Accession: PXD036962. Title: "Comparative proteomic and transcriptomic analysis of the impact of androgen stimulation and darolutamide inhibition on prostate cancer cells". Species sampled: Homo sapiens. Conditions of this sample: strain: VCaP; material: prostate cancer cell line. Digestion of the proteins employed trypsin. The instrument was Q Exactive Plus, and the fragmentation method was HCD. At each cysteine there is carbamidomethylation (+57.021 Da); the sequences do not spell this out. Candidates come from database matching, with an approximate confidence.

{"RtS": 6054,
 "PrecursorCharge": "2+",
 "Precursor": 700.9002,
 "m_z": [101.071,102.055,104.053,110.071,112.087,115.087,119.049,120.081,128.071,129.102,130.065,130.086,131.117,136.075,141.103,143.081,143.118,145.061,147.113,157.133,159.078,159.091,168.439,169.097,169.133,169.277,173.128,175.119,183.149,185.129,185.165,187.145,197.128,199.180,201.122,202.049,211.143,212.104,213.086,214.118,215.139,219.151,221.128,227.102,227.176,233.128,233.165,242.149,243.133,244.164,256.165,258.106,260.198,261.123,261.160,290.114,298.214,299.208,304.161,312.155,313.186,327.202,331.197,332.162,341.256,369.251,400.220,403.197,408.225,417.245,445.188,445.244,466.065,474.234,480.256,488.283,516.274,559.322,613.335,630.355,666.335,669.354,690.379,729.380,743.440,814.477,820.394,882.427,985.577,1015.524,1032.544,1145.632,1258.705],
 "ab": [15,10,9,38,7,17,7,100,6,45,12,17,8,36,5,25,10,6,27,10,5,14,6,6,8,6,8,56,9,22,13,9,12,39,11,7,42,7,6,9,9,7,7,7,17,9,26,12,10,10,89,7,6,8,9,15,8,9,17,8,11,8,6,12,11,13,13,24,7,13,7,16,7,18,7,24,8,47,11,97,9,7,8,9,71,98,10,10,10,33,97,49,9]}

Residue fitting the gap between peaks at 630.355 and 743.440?
The residue matching the gap of 113.085 is leucine or isoleucine (L/I), residue mass 113.084.

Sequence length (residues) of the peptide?
It has 13 residues.

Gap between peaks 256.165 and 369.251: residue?
Subtraction gives 113.086, which matches the residue mass of leucine or isoleucine (L/I) (113.084).

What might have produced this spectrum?
AALLW[Dioxidation]ALAAALER - 90%

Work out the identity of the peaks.
* 102.055 = imm E
* 112.087 = imm R-17
* 115.087 = a2
* 143.081 = b2
* 157.133 = int(AL-28)
* 159.091 = imm W
* 175.119 = y1
* 185.129 = int(AL)
* 199.180 = int(LL-28)
* 214.118 = int(AAA)
* 215.139 = int(LE-28)
* 227.176 = int(LL)
* 243.133 = int(LE)
* 256.165 = b3
* 290.114 = int(W[Dioxidation]A)
* 298.214 = int(ALL)
* 304.161 = y2
* 327.202 = int(ALAA)
* 332.162 = int(LW[Dioxidation])
* 341.256 = a4
* 369.251 = b4
* 400.220 = y3-17
* 403.197 = int(LW[Dioxidation]A)
* 417.245 = y3
* 445.244 = int(LLW[Dioxidation])
* 474.234 = int(W[Dioxidation]ALA)
* 488.283 = y4
* 559.322 = y5
* 613.335 = y6-17
* 630.355 = y6
* 743.440 = y7
* 814.477 = y8
* 1015.524 = y9-17
* 1032.544 = y9
* 1145.632 = y10
* 1258.705 = y11

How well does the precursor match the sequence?
The calculated m/z comes out at 700.8985, for an error of +2.5 ppm.

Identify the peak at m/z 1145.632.
That's y10 at m/z 1145.632, in other words the last 10 residues (LWALAAALER), charge 1+.

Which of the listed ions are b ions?
b2, b3 and b4.